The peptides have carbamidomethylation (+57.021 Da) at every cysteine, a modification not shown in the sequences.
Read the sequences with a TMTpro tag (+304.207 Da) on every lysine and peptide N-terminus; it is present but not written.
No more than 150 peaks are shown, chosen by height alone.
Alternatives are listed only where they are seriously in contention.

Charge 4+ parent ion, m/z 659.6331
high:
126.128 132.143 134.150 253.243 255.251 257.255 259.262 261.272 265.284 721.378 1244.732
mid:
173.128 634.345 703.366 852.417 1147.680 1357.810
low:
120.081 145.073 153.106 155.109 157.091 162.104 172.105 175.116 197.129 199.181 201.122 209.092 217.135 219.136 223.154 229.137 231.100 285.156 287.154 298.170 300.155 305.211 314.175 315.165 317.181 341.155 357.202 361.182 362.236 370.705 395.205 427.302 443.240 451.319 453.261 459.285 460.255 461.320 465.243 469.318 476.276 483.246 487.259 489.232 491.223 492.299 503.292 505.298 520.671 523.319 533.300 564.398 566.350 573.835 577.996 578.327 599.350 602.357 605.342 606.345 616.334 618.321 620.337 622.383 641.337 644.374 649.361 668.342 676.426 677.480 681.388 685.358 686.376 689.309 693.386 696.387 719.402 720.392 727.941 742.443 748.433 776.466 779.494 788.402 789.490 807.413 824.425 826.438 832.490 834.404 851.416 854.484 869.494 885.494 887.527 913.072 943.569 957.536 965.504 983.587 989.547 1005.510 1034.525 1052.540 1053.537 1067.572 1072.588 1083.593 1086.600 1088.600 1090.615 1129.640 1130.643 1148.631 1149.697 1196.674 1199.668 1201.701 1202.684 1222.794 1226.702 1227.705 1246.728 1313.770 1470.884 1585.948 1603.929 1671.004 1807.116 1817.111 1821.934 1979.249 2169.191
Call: GNGTSMISLIIPPKDQISR [very high, 99%]
Mods: only the fixed ones
Theoretical neutral mass: 2634.5024 Da
Error: +0.3 ppm
Bond coverage: 15 of 18
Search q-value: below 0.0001
Assignments: 126.128 = tag reporter; 132.143 = tag reporter; 134.150 = tag reporter; 175.116 = y1; 362.236 = b1; 476.276 = b2; 503.292 = y4; 505.298 = a3; 533.300 = b3; 616.334 = b4-H2O; 618.321 = y5; 634.345 = b4; 693.386 = a5; 703.366 = b5-H2O; 721.378 = b5; 742.443 = int PPKD; 824.425 = a6; 834.404 = b6-H2O; 852.417 = b6; 965.504 = b7; 983.587 = int PPKDQI; 1034.525 = b8-H2O; 1052.540 = b8; 1053.537 = b8 iso1; 1147.680 = y7; 1226.702 = y8-H2O; 1227.705 = y8-NH3; 1244.732 = y8; 1357.810 = y9; 1470.884 = y10; 1671.004 = y12

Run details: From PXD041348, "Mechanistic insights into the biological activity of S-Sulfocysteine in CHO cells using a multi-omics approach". The sample was prepared from Cricetulus griseus. Conditions of this sample: run type: fraction series; strain: CHO-K1 GS; material: cells; extract: tryptic peptides, high pH reversed-phase fraction; fraction: fraction 4. Digestion: trypsin. The mass spectrometer was timsTOF Pro.